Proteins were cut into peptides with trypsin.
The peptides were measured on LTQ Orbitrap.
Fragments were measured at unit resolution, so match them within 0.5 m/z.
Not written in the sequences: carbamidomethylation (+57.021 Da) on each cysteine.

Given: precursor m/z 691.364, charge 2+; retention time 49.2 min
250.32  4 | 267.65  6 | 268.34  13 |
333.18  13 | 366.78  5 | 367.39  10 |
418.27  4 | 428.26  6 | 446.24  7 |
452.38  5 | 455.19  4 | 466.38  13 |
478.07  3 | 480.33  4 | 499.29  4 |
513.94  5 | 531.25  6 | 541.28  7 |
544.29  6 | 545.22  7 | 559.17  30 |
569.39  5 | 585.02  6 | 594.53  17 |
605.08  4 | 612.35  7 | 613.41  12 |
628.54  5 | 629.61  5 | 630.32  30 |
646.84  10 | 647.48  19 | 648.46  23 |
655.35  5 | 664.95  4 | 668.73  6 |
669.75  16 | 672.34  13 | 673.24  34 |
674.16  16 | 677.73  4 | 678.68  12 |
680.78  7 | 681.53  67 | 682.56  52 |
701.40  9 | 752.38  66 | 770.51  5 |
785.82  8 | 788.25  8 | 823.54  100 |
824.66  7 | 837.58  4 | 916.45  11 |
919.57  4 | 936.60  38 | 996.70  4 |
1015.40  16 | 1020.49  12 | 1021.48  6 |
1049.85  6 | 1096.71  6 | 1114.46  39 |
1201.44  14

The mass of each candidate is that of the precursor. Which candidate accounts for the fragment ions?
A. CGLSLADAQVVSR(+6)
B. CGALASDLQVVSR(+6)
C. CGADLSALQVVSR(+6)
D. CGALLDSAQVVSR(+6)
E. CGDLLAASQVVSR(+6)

Option: E; peptide: CGDLLAASQVVSR(+6). For the b and y ions, the match counts are 13 for A, 10 for B, 9 for C, 13 for D and 19 for E.

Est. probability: 99%
Fragment ions: 250.32 y2-H2O, 268.34 y2, 333.18 b3, 367.39 y3, 418.27 a4, 428.26 b4-H2O, 446.24 b4, 466.38 y4, 531.25 a5, 541.28 b5-H2O, 559.17 b5, 594.53 y5, 612.35 b6-H2O, 630.32 b6, 681.53 y6, 701.40 b7, 752.38 y7, 770.51 b8-H2O, 788.25 b8, 823.54 y8, 824.66 y8 iso1, 916.45 b9, 919.57 y9-NH3, 936.60 y9, 1015.40 b10, 1049.85 y10, 1096.71 b11-H2O, 1114.46 b11, 1201.44 b12